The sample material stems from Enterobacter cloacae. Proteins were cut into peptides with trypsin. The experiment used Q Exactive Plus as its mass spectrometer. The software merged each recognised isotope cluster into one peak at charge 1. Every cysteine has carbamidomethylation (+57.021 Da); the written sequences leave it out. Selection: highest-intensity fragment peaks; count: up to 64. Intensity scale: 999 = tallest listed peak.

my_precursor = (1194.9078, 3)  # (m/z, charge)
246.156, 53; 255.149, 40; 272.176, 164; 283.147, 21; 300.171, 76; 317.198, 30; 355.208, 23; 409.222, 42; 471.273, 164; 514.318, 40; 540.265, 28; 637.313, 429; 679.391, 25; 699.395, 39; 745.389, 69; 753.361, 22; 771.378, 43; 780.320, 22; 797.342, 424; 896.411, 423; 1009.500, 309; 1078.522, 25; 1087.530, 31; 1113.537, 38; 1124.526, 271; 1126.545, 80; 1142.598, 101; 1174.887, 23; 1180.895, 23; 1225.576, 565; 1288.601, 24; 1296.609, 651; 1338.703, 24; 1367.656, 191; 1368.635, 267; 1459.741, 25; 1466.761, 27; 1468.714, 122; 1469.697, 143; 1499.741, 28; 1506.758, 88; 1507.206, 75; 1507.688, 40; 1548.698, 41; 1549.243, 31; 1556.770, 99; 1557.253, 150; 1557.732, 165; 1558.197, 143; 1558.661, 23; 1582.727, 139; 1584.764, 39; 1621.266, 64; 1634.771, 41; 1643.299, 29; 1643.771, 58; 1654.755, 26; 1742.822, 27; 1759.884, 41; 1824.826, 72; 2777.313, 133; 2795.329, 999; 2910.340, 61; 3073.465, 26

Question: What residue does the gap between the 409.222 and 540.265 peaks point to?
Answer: Gap 131.043: methionine (M), residue mass 131.040.

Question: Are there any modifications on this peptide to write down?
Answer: Yes (carbamylation on K3).

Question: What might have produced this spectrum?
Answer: WLK[Carbamyl]TTDPTRPVQYEGGGANTAATDIVCPMYAR, probability 90%

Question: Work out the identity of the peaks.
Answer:
- y2, 246.156
- y3, 409.222
- y4, 540.265
- y5, 637.313
- y6, 797.342
- y7, 896.411
- y8, 1009.500
- y9, 1124.526
- y10, 1225.576
- y11, 1296.609
- y12, 1367.656
- y13, 1468.714
- y14, 1582.727
- y18, 1824.826
- y26, 2795.329
- y27, 2910.340
- b2, 300.171
- b3, 471.273
- b9, 1142.598
- b11, 1338.703
- b12, 1466.761
- y6-NH3, 780.320
- y26-H2O, 2777.313
- b6-NH3, 771.378
- a2, 272.176
- internal PTR, 355.208
- internal PTRPVQ, 679.391

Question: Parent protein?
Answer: Beta-galactosidase (lacZ, Q47077), residues 476 to 507; it is shared, with other genes numbering 1.

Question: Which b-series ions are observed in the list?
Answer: b2, b3, b9, b11 and b12.

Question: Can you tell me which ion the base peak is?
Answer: What appears at m/z 2795.329 is y26, namely the last 26 residues (PTRPVQYEGGGANTAATDIVCPMYAR), charge 1+.